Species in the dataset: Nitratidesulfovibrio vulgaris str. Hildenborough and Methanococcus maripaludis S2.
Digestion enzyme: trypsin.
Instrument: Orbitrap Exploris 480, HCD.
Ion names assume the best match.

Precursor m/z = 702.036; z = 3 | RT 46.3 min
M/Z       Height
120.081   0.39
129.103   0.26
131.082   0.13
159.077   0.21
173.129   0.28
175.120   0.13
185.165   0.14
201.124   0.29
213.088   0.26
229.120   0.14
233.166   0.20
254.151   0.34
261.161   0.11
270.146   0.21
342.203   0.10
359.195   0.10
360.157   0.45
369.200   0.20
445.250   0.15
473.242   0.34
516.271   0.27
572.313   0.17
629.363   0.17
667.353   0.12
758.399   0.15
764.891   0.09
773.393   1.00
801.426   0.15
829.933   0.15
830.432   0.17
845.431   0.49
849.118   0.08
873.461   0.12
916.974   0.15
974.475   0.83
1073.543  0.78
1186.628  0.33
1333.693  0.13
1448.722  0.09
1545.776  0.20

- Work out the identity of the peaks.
  175.120 = y1 | 369.200 = y3 | 516.271 = y4 | 758.399 = y6 | 845.431 = y7 | 974.475 = y8 | 1073.543 = y9 | 1186.628 = y10 | 1333.693 = y11 | 667.353 = y11(2+) | 1448.722 = y12 | 1545.776 = y13 | 773.393 = y13(2+) | 829.933 = y14(2+) | 916.974 = y16(2+) | 159.077 = b2 | 359.195 = b4 | 254.151 = b3-H2O | 131.082 = a2 | 173.129 = internal SL-CO | 201.124 = internal SL | 213.088 = internal PD | 229.120 = internal VE | 233.166 = internal FL-CO | 261.161 = internal FL | 342.203 = internal LVE | 360.157 = internal PDF | 473.242 = internal LPDF | 572.313 = internal PDFLV | 120.081 = Imm-F | 830.432 = y14(2+) M+1

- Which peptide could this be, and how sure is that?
  ASLSSLPDFLVESELFGHR - 0.99

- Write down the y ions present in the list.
  y1, y3, y4, y6, y7, y8, y9, y10, y11, y12, y13, y14 and y16.

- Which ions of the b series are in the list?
  b2 and b4.